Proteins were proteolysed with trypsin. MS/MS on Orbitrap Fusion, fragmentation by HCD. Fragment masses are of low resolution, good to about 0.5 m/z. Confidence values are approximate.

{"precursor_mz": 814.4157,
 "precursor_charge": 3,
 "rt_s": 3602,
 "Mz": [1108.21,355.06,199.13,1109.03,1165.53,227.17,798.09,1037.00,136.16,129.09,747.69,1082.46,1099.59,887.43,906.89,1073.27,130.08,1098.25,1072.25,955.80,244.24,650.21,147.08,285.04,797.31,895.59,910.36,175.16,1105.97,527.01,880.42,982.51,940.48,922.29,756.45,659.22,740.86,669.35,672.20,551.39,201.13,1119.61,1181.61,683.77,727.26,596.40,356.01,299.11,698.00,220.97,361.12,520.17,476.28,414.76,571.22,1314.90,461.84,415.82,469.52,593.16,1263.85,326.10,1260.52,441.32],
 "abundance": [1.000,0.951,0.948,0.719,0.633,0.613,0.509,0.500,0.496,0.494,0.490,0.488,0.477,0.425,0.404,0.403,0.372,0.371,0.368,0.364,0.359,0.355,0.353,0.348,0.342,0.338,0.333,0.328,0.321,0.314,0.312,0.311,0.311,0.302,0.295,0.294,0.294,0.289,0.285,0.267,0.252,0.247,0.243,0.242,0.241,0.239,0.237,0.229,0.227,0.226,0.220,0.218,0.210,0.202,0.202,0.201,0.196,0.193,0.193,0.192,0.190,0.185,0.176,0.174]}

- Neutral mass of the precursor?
  Computed: 2440.225 Da. Method: (m/z − 1.00728) × 3.

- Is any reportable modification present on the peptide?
  No.

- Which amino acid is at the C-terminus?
  K (lysine).

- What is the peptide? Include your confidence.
  ILAAETDRLNYVGNNFSSDTLK (0.99)

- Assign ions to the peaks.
  y1: 147.08
y3: 361.12
y4: 476.28
y6: 650.21
y6++: 326.10
y7: 797.31
y10: 1082.46
y11: 1181.61
y16++: 922.29
y18++: 1037.00
y19++: 1072.25
y20++: 1108.21
b2: 227.17
b11: 1260.52
y1-H2O: 129.09
a2: 199.13
imm. Y: 136.16

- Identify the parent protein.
  DNA-directed RNA polymerase I subunit RPA49 (polr1e, Q6GLI9), residues 55 to 76.

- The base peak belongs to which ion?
  Ion y20++ is the peak at m/z 1108.21: the last 20 residues (AAETDRLNYVGNNFSSDTLK), charge 2+.

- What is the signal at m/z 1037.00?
  mz=1037.00; ion=y18++; description=the last 18 residues (ETDRLNYVGNNFSSDTLK), charge 2+